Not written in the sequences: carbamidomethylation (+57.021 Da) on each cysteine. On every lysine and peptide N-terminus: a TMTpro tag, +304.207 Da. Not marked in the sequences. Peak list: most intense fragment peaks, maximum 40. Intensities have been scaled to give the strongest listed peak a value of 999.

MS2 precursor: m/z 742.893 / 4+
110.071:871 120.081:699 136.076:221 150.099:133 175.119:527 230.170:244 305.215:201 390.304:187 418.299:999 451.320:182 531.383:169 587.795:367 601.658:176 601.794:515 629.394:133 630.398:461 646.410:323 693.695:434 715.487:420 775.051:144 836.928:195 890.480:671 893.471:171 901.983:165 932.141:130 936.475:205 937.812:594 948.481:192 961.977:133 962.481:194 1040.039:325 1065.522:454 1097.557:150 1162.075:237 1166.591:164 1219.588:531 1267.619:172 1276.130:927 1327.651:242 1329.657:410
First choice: IIDEDFELTERECIKYMR (90%)
Mods: only the fixed ones; Elemental formula: C118[13C]14H212N28[15N]4O40S2; Theoretical neutral mass: 2967.5331 Da; Share of listed intensity explained: 58%; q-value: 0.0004; Source protein: Myosin light chain kinase, smooth muscle (Mylk, Q6PDN3); Taxon: Mus musculus; Stretches of unproven order: F6-E7, L8-M17
Fragment matches:
b1 418.299
y17²⁺ 1276.130
imm. F 120.081
b5 890.480
y16²⁺ 1219.588
y1 175.119
y13³⁺ 693.695
y13²⁺ 1040.039
b3 646.410
y15²⁺ 1162.075
imm. Y 136.076
tag ion 305.215
y10-NH3²⁺ 836.928
a1 390.304
y11³⁺ 601.658
y17-NH3²⁺ 1267.619
y11-NH3²⁺ 893.471
b2 531.383
y11²⁺ 901.983
b7 1166.591
y14²⁺ 1097.557
y15³⁺ 775.051
b17³⁺ 932.141

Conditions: Species in the dataset: Acyrthosiphon pisum and Mus musculus. Recorded for this sample: material: tissue membrane protein fraction (pooled TMT mix of six tissues); tmt channels: kidney, heart, brain, liver, brown adipose tissue, white adipose tissue (2 replicates each), tissue mixture; extract: SDC-ACE enriched de-palmitoylated peptides; method: TMTpro labelling, high pH RP fractionation, Orbitrap Exploris 480, HCD; fraction: high pH fraction 04. Digest: trypsin. Which fragmentation method? HCD.